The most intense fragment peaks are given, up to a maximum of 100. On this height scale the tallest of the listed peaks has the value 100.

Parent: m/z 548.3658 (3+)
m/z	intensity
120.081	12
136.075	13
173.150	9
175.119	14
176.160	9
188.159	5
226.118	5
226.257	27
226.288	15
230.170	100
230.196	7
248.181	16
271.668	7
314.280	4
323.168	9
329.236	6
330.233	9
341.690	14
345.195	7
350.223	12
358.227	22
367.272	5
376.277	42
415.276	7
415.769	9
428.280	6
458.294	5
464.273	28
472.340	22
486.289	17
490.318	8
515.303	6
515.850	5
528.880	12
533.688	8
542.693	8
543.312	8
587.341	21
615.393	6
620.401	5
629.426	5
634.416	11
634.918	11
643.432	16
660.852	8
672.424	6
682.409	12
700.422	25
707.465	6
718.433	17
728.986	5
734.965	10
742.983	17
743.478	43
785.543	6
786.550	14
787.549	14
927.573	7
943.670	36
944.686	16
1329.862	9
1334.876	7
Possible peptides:
1. [TMT6plex]-QQTIPLK[TMT6plex]K[TMT6plex], probability 98%
Theoretical neutral mass: 1642.0750 Da
Mass error: +0.3 ppm
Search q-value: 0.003
Protein match: HAUS augmin-like complex subunit 1 (HAUS1, Q96CS2)
Location: 229-236
Protein's organism: Homo sapiens
Observed mass: 1642.076 Da
Order not shown by the fragments: P5-L6
Peak identities:
tag ion: 230.170
a1: 330.233
b1: 358.227
y2^2+: 367.272
y1: 376.277
a2: 458.294
y4^2+: 472.340
b2: 486.289
y5^2+: 528.880
p-NH3^3+: 542.693
b3: 587.341
b7^2+: 634.416
y7-NH3^2+: 634.918
y7^2+: 643.432
a4: 672.424
b4-H2O: 682.409
b4: 700.422
y4: 943.670

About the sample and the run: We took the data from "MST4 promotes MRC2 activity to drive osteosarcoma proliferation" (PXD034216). Species sampled: Homo sapiens. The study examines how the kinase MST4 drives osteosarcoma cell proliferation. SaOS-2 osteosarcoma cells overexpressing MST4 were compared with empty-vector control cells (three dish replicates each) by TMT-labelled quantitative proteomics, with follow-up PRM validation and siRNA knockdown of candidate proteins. The sample: strain: SaOS-2; material: osteosarcoma cells; tmt mix: MST4 overexpression and empty vector control, three replicates each. The sample was digested using trypsin. Instrument: Orbitrap Fusion; fragmentation: HCD.